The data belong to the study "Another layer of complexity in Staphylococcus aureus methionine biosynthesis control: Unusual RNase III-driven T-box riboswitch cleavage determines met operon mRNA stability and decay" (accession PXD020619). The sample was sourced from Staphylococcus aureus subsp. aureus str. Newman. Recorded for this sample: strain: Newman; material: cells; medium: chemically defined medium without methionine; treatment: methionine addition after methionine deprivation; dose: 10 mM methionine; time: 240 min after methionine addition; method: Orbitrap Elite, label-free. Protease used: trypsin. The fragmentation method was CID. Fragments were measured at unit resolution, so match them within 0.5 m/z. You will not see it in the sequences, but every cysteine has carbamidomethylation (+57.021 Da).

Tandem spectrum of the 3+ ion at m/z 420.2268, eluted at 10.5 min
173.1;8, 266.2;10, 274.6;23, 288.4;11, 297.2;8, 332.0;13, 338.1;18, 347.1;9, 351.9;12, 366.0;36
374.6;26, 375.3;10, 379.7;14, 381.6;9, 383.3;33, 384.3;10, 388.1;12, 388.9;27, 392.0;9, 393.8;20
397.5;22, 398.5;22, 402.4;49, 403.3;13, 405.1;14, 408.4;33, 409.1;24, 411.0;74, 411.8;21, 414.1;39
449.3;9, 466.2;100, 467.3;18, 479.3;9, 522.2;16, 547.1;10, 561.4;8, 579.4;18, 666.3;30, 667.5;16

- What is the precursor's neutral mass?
  First m/z − 1.00728, then × 3: 1257.659 Da.

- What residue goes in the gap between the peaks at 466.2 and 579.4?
  Observed difference: 113.2. Matching residue: leucine or isoleucine (L/I). Residue mass: 113.1.

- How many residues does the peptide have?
  Number of residues: 10.

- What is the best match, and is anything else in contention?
  HKNVNSIQYR
Posterior probability: 0.99

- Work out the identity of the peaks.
  b2 266.2 | b5 2+ 297.2 | y2 338.1 | b7 2+ 397.5 | y3 466.2 | y3 13C 467.3 | b4 479.3 | y4 579.4 | y5 666.3 | y5 13C 667.5

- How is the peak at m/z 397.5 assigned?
  The ion at m/z 397.5 is b7 2+, corresponding to the first 7 residues (HKNVNSI), charge 2+.

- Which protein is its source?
  NAD kinase (nadK, A6QFL7), residues 229 to 238.